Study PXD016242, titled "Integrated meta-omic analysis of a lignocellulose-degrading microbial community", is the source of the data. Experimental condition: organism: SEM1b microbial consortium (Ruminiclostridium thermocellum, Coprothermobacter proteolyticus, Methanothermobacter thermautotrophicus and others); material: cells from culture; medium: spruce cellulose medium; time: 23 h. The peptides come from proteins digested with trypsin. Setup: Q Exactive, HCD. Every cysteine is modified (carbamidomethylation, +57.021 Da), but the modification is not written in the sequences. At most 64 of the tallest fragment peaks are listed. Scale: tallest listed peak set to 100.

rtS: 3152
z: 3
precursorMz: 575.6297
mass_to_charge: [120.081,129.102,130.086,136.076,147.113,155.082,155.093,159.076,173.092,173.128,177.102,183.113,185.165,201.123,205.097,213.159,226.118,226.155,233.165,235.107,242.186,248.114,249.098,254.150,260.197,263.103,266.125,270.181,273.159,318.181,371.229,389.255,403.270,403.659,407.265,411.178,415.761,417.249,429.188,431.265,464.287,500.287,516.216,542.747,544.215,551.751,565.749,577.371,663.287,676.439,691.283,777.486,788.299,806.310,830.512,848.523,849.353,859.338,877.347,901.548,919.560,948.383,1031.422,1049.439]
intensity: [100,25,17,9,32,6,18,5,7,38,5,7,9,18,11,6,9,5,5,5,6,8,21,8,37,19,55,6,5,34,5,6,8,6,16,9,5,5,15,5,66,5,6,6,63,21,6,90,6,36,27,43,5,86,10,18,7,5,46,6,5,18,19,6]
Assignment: HQYDFDAATVIGFLK (0.99)
Monoisotopic mass: 1723.8570 Da
Explained intensity: 92%
Backbone bonds with an ion: 13 of 14
Protein: Xylose isomerase (xylA2, L7VN56)
Organism: Thermoclostridium stercorarium
Measured neutral mass: 1723.867 Da
Order not fixed by the main ion series: H1-Q2
Interpreted peaks: 120.081 [Imm-F], 129.102 [y1-H2O], 130.086 [y1-NH3], 136.076 [Imm-Y], 147.113 [y1], 155.082 [internal AT-H2O], 173.092 [internal AT], 173.128 [internal TV-CO], 177.102 [internal GF-CO], 183.113 [internal TV-H2O], 185.165 [internal VI-CO], 201.123 [internal TV], 205.097 [internal GF], 213.159 [internal VI], 235.107 [internal DF-CO], 242.186 [y2-H2O], 248.114 [b2-H2O], 249.098 [b2-NH3], 260.197 [y2], 263.103 [internal DF], 266.125 [b2], 270.181 [internal VIG], 318.181 [internal IGF], 371.229 [internal TVIG], 389.255 [y3-H2O], 403.659 [b6²⁺], 407.265 [y3], 411.178 [b3-H2O], 415.761 [y8-H2O²⁺], 417.249 [internal VIGF], 429.188 [b3], 431.265 [internal IGFL], 464.287 [y4], 516.216 [b9-H2O²⁺], 544.215 [b4], 565.749 [b10-H2O²⁺], 577.371 [y5], 663.287 [a5], 676.439 [y6], 691.283 [b5], 777.486 [y7], 788.299 [b6-H2O], 806.310 [b6], 830.512 [y8-H2O], 848.523 [y8], 849.353 [a7], 859.338 [b7-H2O], 877.347 [b7], 901.548 [y9-H2O], 919.560 [y9], 948.383 [b8], 1031.422 [b9-H2O], 1049.439 [b9]